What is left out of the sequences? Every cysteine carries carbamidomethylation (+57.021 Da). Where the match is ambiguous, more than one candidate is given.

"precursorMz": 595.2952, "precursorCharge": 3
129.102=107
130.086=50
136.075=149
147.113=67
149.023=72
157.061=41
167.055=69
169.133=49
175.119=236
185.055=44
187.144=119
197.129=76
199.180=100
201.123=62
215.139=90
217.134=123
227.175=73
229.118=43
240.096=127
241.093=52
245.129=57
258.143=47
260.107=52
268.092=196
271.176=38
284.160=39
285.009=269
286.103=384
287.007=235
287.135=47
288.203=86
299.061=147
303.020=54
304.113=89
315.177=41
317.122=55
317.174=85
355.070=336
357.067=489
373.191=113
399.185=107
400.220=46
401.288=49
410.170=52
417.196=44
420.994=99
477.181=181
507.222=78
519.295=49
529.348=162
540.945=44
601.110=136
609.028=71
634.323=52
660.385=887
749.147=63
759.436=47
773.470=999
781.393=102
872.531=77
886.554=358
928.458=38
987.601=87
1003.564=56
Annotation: [(147.113, "y1"), (519.295, "y4"), (634.323, "y5"), (781.393, "y6"), (928.458, "y7"), (215.139, "b2"), (400.220, "b4"), (129.102, "y1-H2O"), (130.086, "y1-NH3"), (258.143, "y2-NH3"), (197.129, "b2-H2O"), (187.144, "a2")]
Peptide call: LTNAMVEPFFDMLQK
ID confidence: strong
Modified residues: none
Molecular formula: C81H126N18O23S2
Error: -2.6 ppm
Cleavages seen: 7 of 14
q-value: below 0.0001
Source protein: Putative tropomodulin (G4VJX4)
Protein's organism: Schistosoma mansoni
Observed mass: 1782.864 Da

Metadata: The sample originates from Schistosoma mansoni. The sample: material: male head; time: adult, 45 days after mouse infection; sex: male. The digest was prepared with trypsin.